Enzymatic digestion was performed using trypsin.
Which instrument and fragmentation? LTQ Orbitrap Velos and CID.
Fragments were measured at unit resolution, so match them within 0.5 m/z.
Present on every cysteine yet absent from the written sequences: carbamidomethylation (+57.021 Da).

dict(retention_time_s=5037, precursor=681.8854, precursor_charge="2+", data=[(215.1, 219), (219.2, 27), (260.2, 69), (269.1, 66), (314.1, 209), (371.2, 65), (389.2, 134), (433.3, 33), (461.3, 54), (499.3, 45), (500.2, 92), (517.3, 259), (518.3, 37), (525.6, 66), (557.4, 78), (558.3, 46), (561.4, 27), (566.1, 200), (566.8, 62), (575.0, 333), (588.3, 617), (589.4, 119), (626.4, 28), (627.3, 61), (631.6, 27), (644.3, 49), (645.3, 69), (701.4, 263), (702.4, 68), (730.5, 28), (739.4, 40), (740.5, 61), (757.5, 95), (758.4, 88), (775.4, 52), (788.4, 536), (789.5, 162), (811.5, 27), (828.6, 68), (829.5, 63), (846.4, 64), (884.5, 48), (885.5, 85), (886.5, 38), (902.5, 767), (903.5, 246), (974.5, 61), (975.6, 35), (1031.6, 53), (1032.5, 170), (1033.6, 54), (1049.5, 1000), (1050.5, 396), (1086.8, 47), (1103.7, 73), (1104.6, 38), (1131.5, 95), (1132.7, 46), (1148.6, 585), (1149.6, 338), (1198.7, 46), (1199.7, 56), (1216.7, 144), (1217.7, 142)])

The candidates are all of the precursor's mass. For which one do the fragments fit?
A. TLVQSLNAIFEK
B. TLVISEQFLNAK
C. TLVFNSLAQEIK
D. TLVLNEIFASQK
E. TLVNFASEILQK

Answer: C, TLVFNSLAQEIK. Number of matched b and y ions: 9 for A, 9 for B, 20 for C, 9 for D and 10 for E.

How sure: 0.99
Fragment ions: 260.2 (y2) | 389.2 (y3) | 517.3 (y4) | 588.3 (y5) | 701.4 (y6) | 788.4 (y7) | 902.5 (y8) | 1049.5 (y9) | 1148.6 (y10) | 575.0 (y10^2) | 215.1 (b2) | 314.1 (b3) | 461.3 (b4) | 775.4 (b7) | 846.4 (b8) | 974.5 (b9) | 1103.7 (b10) | 1216.7 (b11) | 371.2 (y3-H2O) | 499.3 (y4-H2O) | 500.2 (y4-NH3) | 884.5 (y8-H2O) | 1031.6 (y9-H2O) | 1032.5 (y9-NH3) | 1131.5 (y10-NH3) | 557.4 (b5-H2O) | 644.3 (b6-H2O) | 645.3 (b6-NH3) | 757.5 (b7-H2O) | 828.6 (b8-H2O) | 1198.7 (b11-H2O) | 1199.7 (b11-NH3) | 433.3 (a4) | 518.3 (y4+i) | 589.4 (y5+i) | 702.4 (y6+i) | 789.5 (y7+i) | 903.5 (y8+i) | 975.6 (b9+i) | 1033.6 (y9-NH3+i) | 1050.5 (y9+i) | 1104.6 (b10+i) | 1132.7 (y10-NH3+i) | 1149.6 (y10+i)